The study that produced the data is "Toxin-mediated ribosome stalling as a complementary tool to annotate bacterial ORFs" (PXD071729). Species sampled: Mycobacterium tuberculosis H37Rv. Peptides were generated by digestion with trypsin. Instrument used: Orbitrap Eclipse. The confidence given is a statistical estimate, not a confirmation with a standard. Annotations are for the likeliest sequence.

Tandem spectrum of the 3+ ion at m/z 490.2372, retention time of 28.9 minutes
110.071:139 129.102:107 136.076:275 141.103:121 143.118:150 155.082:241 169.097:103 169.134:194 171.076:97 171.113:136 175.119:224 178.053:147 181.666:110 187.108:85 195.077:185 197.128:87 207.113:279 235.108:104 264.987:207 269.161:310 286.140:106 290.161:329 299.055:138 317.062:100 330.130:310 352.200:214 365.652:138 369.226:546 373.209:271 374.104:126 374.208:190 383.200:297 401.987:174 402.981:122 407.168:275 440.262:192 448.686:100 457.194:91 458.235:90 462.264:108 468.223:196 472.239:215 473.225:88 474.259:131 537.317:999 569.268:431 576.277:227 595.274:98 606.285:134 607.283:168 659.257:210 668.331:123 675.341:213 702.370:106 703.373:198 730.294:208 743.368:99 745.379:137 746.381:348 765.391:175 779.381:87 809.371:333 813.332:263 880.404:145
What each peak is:
ion	m/z
y1	175.119
y3	369.226
y4	440.262
y5	537.317
y5++	269.161
b4	457.194
b6	659.257
b6++	330.130
b7	730.294
b7++	365.652
y3-NH3	352.200
b8-H2O	813.332
b8-H2O++	407.168
a2	155.082
imm H	110.071
Top hit: [Gln->pyro-Glu]-QAHHSDATTPAPPR
Assignment confidence: confident
Mods: cyclisation to pyroglutamate on the N-terminus; Elemental formula: C62H93N21O21; Monoisotopic mass: 1467.6855 Da; Cleavages seen: 7 of 13; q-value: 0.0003; Measured neutral mass: 1467.690 Da